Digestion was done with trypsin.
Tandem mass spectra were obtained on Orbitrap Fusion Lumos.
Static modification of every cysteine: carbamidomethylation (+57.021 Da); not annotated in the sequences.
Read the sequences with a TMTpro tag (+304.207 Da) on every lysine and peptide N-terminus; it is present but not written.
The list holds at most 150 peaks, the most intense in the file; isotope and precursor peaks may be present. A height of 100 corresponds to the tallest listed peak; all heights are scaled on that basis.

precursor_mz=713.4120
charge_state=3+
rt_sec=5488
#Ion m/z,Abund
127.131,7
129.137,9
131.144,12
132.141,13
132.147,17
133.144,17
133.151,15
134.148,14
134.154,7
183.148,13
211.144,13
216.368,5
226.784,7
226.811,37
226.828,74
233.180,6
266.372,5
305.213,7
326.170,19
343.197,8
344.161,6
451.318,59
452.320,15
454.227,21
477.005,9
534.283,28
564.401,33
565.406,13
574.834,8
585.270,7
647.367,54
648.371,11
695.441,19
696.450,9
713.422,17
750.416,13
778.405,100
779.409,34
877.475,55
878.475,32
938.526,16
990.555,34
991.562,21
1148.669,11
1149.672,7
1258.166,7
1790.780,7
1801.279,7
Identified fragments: 451.318 = y1+, 564.401 = y2+, 695.441 = y3+, 938.526 = y5+, 1148.669 = y7+, 574.834 = y7++, 534.283 = b3+, 647.367 = b4+, 778.405 = b5+, 877.475 = b6+, 990.555 = b7+, 750.416 = a5+, 183.148 = internal LP-CO, 211.144 = internal LP, 326.170 = internal PLD, 454.227 = internal PLDQ, 585.270 = internal PLDQM, 305.213 = cleaved tag, 127.131 = reporter, 129.137 = reporter, 131.144 = reporter, 132.141 = reporter, 132.147 = reporter, 133.144 = reporter, 133.151 = reporter, 134.148 = reporter, 134.154 = reporter, 452.320 = y1+ 13C, 565.406 = y2+ 13C, 648.371 = b4+ 13C, 696.450 = y3+ 13C, 779.409 = b5+ 13C, 878.475 = b6+ 13C, 991.562 = b7+ 13C, 1149.672 = y7+ 13C
Possible peptides: {"GGN(deam)LMVLPLDQMLK": 0.95}
Modified residues: deamidation on N3
Molecular formula: C83[13C]14H166N18[15N]4O26S2
Error: +0.3 ppm
Matched intensity: 80%
Backbone bonds with an ion: 9 of 13
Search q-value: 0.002